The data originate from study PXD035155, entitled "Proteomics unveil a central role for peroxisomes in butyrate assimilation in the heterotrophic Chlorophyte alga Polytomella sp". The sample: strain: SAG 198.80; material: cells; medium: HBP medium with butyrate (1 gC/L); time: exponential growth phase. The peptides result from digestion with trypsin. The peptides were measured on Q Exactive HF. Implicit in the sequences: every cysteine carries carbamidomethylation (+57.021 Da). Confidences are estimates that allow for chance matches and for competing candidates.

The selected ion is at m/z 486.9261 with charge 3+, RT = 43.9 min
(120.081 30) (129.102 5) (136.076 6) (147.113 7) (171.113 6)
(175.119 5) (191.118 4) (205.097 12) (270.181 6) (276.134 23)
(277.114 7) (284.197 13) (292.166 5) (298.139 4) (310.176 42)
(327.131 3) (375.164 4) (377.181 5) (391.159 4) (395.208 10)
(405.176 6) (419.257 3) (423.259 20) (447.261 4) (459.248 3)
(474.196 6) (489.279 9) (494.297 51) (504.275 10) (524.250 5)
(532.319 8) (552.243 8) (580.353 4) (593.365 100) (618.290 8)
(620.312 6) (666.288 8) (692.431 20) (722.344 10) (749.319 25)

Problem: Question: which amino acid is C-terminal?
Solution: Lysine (K).

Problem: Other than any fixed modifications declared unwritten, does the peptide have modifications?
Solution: Negative.

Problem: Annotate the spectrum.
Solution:
* 147.113 = y1
* 310.176 = y2
* 423.259 = y3
* 494.297 = y4
* 593.365 = y5
* 692.431 = y6
* 205.097 = b2
* 276.134 = b3
* 552.243 = b5
* 666.288 = b6
* 129.102 = y1-H2O
* 292.166 = y2-H2O
* 749.319 = b7-H2O
* 524.250 = a5
* 171.113 = int. VA
* 270.181 = int. VVA
* 284.197 = int. VAL
* 391.159 = int. FEN
* 405.176 = int. GAFE
* 447.261 = int. VALY
* 120.081 = imm. F
* 136.076 = imm. Y

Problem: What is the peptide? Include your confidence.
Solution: FGAFENTVVALYK - near certain, 99%